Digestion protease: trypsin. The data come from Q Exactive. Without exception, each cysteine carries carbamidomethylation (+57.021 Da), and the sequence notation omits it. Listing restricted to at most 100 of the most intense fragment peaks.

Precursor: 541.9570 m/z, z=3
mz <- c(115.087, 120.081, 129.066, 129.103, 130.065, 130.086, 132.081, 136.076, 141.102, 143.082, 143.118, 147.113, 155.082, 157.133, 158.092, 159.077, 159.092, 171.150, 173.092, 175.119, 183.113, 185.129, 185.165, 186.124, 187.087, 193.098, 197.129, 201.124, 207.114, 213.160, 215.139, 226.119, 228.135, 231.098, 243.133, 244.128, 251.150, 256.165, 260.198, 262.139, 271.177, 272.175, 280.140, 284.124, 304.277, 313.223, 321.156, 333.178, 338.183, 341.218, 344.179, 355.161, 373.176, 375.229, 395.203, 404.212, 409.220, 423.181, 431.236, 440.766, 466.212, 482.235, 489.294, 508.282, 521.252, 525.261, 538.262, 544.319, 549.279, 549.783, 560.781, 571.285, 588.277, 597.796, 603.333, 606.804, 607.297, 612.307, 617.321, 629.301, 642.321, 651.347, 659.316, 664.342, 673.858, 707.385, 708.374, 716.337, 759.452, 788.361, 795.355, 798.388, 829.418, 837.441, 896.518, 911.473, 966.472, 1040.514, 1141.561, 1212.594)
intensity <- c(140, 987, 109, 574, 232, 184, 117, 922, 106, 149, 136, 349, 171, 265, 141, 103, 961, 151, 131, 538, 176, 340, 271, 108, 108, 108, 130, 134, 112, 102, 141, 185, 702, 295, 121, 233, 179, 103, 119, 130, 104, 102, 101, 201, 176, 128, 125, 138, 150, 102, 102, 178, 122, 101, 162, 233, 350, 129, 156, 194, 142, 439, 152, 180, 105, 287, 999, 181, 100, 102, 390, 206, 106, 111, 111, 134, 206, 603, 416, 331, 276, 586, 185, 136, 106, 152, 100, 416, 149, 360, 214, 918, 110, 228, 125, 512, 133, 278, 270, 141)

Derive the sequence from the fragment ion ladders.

Precursor at m/z 541.9570 and 3+, hence neutral mass 1622.849 Da.

y ions: C-terminus first, starting mass water plus a proton (19.018):
y1 147.113: +128.095 = K
y2 262.139: +115.026 = D
y3 333.178: +71.039 = A
y4 404.212: +71.034 = A
y6 612.307: +208.095 = a gap, perhaps A + H
y7 798.388: +186.081 = W
y8 911.473: +113.085 = L/I
y9 1040.514: +129.041 = E
y10 1141.561: +101.047 = T
y11 1212.594: +71.033 = A
MH+ minus the last y ion: 411.26 = a gap (residues unknown)

b ions in order from the N-terminus, measured from a proton (1.007):
b(n) 129.066: +128.059 = a gap, perhaps Q, or A + G
b(n) 228.135: +99.069 = V
b(n) 341.218: +113.083 = L/I

Across the two ladders, b 341.218 to the complement of y 1212.594: 71.05 = A

Partial sequence: (128.059 Da)VLAATELW(208.095 Da)AADK. L = Leu or Ile.

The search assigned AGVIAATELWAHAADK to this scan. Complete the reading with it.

128.059 = AG (calculated 128.059)
208.095 = AH (calculated 208.096)
Peptide mass: 1622.842 Da (calculated).

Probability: 99%
Peak labels: 129.066 (b2), 129.103 (y1-H2O), 130.086 (y1-NH3), 147.113 (y1), 159.092 (W immonium), 228.135 (b3), 244.128 (y2-H2O), 256.165 (IAA internal), 262.139 (y2), 280.140 (AHA internal), 313.223 (a4), 333.178 (y3), 341.218 (b4), 344.179 (TEL internal), 404.212 (y4), 571.285 (y10++), 597.796 (y11-H2O++), 606.804 (y11++), 612.307 (y6), 642.321 (y12++), 798.388 (y7), 911.473 (y8), 1040.514 (y9), 1141.561 (y10), 1212.594 (y11)
Likely also present: IHSSYAEWLEAYR [z=3] - 175.119 (y1), 251.150 (b2), 338.183 (b3), 409.220 (y3), 538.262 (y4), 588.277 (b5), 651.347 (y5), 659.316 (b6), 788.361 (b7), 966.472 (y7)